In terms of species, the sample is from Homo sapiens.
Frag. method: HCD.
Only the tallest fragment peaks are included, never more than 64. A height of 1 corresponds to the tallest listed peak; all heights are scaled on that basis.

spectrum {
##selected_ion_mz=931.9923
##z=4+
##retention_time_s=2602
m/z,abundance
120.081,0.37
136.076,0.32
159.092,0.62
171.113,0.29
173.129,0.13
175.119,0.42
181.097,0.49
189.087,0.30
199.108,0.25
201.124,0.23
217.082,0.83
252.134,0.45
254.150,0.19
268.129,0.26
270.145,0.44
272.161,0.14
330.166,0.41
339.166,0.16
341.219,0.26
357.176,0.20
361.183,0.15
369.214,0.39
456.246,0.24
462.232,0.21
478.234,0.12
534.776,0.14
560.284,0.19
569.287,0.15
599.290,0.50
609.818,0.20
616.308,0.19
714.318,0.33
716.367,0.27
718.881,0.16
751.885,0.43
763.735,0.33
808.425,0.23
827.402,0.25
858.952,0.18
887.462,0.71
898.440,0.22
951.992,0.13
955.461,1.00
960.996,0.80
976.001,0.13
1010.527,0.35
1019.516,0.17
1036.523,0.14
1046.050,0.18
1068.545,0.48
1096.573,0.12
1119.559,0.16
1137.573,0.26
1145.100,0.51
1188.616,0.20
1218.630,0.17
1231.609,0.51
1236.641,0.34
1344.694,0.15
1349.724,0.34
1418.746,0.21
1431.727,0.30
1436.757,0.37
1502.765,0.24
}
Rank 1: SELWGVVHGATVLSPTAVFGTLASLYLGALDHTADR
Estimated confidence: 0.99
Mods: none
Theoretical neutral mass: 3723.9261 Da
Precursor error: +3.8 ppm
Intensity explained: 94%
Source protein: Angiotensinogen (AGT, P01019)
Residues: 113-148
Taxon: Homo sapiens
Observed mass: 3723.940 Da
Order taken from the database: S1-E2, W4-A10, A34-D35
Identified fragments:
- y(9), 955.46
- b(2), 217.08
- y(18)^2, 961.00
- y(17)^2, 887.46
- immonium W, 159.09
- y(22)^2, 1145.10
- y(11), 1231.61
- y(5), 599.29
- y(3)^2, 181.10
- y(10), 1068.55
- internal PTA-H2O, 252.13
- internal PTA, 270.15
- y(14)^2, 751.89
- y(1), 175.12
- b(3), 330.17
- internal PTAV, 369.21
- b(14), 1436.76
- immonium F, 120.08
- y(19)^2, 1010.53
- b(12), 1236.64
- b(13), 1349.72
- y(22)^3, 763.74
- y(6), 714.32
- immonium Y, 136.08
- a(2), 189.09
- y(13), 1431.73
- internal AV, 171.11
- y(13)^2, 716.37
- b(11), 1137.57
- internal PT, 199.11
- y(7), 827.40
- y(14), 1502.77
- y(15)^2, 808.43
- internal TV, 201.12
- y(8), 898.44
- b(14)-H2O, 1418.75
- y(4), 462.23
- internal SPTA, 357.18
- b(12)-H2O^2, 609.82
- y(23)^2, 1188.62
- y(11)^2, 616.31
- internal ATV-H2O, 254.15
- b(11)-H2O^2, 560.28
- y(16)^2, 858.95
- y(20)^2, 1046.05
- b(12)-H2O, 1218.63
- b(11)-H2O, 1119.56
- b(14)^2, 718.88
- y(12), 1344.69
- y(3), 361.18
- b(11)^2, 569.29
- y(10)^2, 534.78
- b(10), 1036.52
- internal ATV, 272.16
- internal TV-CO, 173.13
- y(18)-H2O^2, 951.99
- y(21)^2, 1096.57
- y(9)^2, 478.23